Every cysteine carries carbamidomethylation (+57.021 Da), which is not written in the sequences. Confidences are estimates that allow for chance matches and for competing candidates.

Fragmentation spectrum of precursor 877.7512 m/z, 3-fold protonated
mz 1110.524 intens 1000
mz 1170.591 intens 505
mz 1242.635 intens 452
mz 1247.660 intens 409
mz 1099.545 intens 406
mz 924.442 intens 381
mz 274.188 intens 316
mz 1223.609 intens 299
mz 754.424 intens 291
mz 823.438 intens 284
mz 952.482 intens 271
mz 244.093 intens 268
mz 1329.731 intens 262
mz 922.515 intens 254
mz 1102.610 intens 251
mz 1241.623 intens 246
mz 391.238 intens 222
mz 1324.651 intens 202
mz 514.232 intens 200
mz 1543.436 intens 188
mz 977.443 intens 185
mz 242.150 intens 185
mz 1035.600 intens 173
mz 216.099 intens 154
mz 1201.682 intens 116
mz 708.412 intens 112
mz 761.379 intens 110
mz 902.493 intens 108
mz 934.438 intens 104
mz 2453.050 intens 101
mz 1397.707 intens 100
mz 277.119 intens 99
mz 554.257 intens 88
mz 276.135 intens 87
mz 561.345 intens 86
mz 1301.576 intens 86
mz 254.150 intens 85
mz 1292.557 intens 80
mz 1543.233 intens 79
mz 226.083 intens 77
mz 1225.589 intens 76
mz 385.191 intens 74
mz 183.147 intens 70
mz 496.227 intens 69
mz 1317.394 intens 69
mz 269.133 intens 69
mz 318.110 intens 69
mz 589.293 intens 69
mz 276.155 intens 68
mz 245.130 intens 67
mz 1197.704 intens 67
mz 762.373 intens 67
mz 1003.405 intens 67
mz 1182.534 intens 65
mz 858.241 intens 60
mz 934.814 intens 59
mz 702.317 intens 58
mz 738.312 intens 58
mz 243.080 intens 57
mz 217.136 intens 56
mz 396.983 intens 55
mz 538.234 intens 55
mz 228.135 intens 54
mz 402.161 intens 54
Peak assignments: a2 216.099; b2-H2O 226.083; internal-GVA 228.135; internal-VAA 242.150; b2 244.093; y3 391.238; b4 402.161; b6-H2O 554.257; y5 561.345; b7-NH3 702.317; y6 708.412; y7 823.438; y8 952.482; y9 1099.545; y10 1170.591; y11-H2O 1223.609; y11 1241.623; y13 1397.707
Ranking:
* NEGTGLFQDSGQGVAAFEDFGIMLK	0.90
Modified residues: none
Elemental formula: C116H175N29O39S
Calculated monoisotopic mass: 2630.2323 Da
Precursor mass error: -0.2 ppm
Matched intensity: 33%
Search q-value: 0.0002
Neutral mass: 2630.232 Da

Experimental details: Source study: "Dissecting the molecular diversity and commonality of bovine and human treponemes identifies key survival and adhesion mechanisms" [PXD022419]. The sample: organism: Treponema phagedenis; material: cell pellet. Enzyme: trypsin. Instrument: Q Exactive.